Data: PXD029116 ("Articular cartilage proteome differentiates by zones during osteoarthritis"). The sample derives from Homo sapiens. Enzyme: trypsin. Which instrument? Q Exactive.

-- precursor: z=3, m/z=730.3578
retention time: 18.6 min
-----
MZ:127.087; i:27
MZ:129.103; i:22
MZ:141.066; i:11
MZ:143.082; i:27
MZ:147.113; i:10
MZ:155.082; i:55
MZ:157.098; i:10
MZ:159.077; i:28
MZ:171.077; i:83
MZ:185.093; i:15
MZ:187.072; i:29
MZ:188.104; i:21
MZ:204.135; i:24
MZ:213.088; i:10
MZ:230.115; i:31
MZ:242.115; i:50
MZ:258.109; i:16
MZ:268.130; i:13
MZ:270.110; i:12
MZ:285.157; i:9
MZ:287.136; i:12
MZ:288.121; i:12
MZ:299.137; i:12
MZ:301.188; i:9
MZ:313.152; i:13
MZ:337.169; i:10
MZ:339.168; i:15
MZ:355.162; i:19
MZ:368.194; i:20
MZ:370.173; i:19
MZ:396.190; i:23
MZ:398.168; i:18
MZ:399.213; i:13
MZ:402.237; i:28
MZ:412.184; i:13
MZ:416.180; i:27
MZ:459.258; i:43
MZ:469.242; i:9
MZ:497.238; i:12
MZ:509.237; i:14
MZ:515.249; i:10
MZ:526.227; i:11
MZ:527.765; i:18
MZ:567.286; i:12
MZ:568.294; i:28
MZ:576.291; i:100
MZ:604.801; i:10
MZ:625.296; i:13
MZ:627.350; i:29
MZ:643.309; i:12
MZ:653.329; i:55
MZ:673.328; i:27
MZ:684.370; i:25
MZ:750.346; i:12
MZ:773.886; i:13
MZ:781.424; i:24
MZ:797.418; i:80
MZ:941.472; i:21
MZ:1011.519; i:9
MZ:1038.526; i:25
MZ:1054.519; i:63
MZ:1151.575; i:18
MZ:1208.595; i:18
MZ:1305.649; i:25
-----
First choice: GETGAVGAP(ox)GAPGPP(ox)GSP(ox)GPAGPTGK - 70%
Observed mass: 2188.052 Da
Fragment annotation: {"127.087": "internal-PG-CO", "129.103": "y1-H2O", "143.082": "internal-P(ox)G-CO", "147.113": "y1", "155.082": "internal-PG", "157.098": "internal-VG", "159.077": "a2", "171.077": "internal-P(ox)G", "185.093": "internal-AP(ox)", "187.072": "b2", "204.135": "y2", "230.115": "internal-TGA", "242.115": "internal-GAP(ox)", "258.109": "internal-P(ox)GS", "268.130": "internal-GPP(ox)", "270.110": "b3-H2O", "285.157": "internal-GAVG", "288.121": "b3", "299.137": "internal-GAP(ox)G", "313.152": "internal-AP(ox)GA", "339.168": "internal-P(ox)GAP", "355.162": "internal-PP(ox)GS", "396.190": "internal-P(ox)GAPG", "398.168": "b5-H2O", "399.213": "y9^2", "402.237": "y4", "416.180": "b5", "459.258": "y5", "497.238": "b6-H2O", "509.237": "internal-PGPP(ox)GS", "515.249": "b6", "527.765": "y12^2", "567.286": "y13-H2O^2", "576.291": "y13^2", "604.801": "y14^2", "625.296": "b8-H2O", "627.350": "y7", "643.309": "b8", "653.329": "y15^2", "684.370": "y8", "773.886": "y18^2", "797.418": "y9", "941.472": "y11", "1054.519": "y12", "1151.575": "y13", "1208.595": "y14", "1305.649": "y15"}